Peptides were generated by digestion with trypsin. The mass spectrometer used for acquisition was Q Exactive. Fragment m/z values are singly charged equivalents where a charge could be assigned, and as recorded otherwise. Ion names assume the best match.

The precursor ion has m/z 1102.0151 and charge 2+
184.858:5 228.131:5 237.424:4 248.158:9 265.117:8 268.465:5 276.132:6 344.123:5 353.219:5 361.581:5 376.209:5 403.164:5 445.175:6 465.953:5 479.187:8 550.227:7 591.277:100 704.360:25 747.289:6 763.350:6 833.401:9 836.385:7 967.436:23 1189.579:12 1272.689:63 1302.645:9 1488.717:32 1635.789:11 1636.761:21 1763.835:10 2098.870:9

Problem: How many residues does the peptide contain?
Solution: It contains 19 residues.

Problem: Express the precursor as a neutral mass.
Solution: A neutral mass of 2202.016 Da follows from (m/z − 1.00728) × 2.

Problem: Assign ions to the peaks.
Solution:
m/z 248.158: y2 +TK
m/z 591.277: y5 +PMD
m/z 704.360: y6 +L
m/z 833.401: y7 +E
m/z 1189.579: y10 +ENI
m/z 1302.645: y11 +I
m/z 1488.717: y13 +GE
m/z 1635.789: y14 +F
m/z 1763.835: y16 +GA
m/z 479.187: b4-H2O
m/z 550.227: b5-H2O
m/z 265.117: a2
m/z 228.131: internal-NI
m/z 276.132: internal-FGA
m/z 344.123: internal-PMD
m/z 445.175: internal-PMDT

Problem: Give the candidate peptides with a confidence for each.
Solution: EYFGAFGEIENIELPMDTK 99%

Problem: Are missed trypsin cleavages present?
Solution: Zero missed sites.

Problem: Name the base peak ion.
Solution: Peak m/z 591.277 -> y5: the last 5 residues (PMDTK), charge 1+.

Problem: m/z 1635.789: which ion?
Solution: m/z 1635.789 = y14; the last 14 residues (FGEIENIELPMDTK), charge 1+.